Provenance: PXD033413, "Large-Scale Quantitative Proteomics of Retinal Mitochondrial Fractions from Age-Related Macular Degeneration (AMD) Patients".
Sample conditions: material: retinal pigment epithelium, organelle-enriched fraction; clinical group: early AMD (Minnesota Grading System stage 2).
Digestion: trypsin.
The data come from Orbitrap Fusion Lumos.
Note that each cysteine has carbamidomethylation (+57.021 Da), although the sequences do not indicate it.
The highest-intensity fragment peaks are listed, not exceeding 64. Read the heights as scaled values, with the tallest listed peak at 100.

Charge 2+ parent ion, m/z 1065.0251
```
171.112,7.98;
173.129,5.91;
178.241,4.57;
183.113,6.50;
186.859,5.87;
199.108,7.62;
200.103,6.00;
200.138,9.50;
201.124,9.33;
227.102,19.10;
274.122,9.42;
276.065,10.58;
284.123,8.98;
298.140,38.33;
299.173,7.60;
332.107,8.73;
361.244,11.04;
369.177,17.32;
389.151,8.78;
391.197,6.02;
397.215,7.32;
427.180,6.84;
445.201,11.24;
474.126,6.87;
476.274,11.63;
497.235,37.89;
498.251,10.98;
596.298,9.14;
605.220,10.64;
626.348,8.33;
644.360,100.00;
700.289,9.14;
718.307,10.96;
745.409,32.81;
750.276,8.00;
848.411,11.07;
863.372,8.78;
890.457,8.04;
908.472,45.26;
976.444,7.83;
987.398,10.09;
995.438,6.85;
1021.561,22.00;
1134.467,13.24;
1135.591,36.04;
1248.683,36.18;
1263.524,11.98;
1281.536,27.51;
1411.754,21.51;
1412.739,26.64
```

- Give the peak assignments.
  361.244 is y3 +LTK, 476.274 is y4 +D, 644.360 is y6 +PA, 745.409 is y7 +T, 908.472 is y8 +Y, 1021.561 is y9 +I, 1135.591 is y10 +N, 1248.683 is y11 +L, 1411.754 is y12 +Y, 201.124 is b2 +LS, 445.201 is b4 +ED, 605.220 is b5 +C, 718.307 is b6 +L, 626.348 is y6-H2O, 890.457 is y8-H2O, 183.113 is b2-H2O, 427.180 is b4-H2O, 700.289 is b6-H2O, 863.372 is b7-H2O, 976.444 is b8-H2O, 173.129 is a2, 171.112 is internal-TP-CO, 199.108 is internal-TP, 274.122 is internal-CL, 276.065 is internal-DC, 284.123 is internal-PAD, 332.107 is internal-SED, 389.151 is internal-DCL, 391.197 is internal-YLN

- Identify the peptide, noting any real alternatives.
  LSEDCLYLNIYTPADLTK [0.99]